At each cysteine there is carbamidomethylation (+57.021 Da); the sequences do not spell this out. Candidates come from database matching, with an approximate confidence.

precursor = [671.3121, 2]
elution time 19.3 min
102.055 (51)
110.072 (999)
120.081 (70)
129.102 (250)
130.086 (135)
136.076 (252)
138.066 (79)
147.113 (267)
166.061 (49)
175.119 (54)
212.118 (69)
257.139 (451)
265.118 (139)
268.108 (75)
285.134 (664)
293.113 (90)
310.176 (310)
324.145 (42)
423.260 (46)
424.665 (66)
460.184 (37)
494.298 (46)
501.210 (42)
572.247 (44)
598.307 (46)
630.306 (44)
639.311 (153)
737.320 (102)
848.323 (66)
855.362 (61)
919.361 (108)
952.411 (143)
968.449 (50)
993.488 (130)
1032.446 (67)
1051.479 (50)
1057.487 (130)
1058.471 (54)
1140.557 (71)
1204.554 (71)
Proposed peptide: HFTDAM[Oxidation]EAIYK
Match probability: 0.99
Could also be: none
Mods: oxidation on M6
Elemental formula: C60H88N14O19S
Theoretical neutral mass: 1340.6071 Da
Precursor mass error: +1.9 ppm
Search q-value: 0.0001
Protein's organism: Acetivibrio thermocellus
Measured neutral mass: 1340.610 Da
Explained peaks:
m/z 102.055: E immonium
m/z 110.072: H immonium
m/z 120.081: F immonium
m/z 129.102: y1-H2O
m/z 130.086: y1-NH3
m/z 136.076: Y immonium
m/z 147.113: y1
m/z 257.139: a2
m/z 285.134: b2
m/z 310.176: y2
m/z 423.260: y3
m/z 424.665: b7^2+
m/z 460.184: b8^2+
m/z 494.298: y4
m/z 501.210: b4
m/z 572.247: b5
m/z 639.311: parent-CH4SO^2+
m/z 848.323: b7
m/z 855.362: b8-CH4SO
m/z 919.361: b8
m/z 968.449: b9-CH4SO
m/z 993.488: y9-CH4SO
m/z 1032.446: b9
m/z 1057.487: y9
m/z 1140.557: y10-CH4SO
m/z 1204.554: y10

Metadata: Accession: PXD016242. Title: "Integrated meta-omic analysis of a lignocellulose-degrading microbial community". Conditions of this sample: organism: SEM1b microbial consortium (Ruminiclostridium thermocellum, Coprothermobacter proteolyticus, Methanothermobacter thermautotrophicus and others); material: cells from culture; medium: spruce cellulose medium; time: 23 h. Digested with trypsin. Acquisition details: instrument Q Exactive, fragmentation HCD.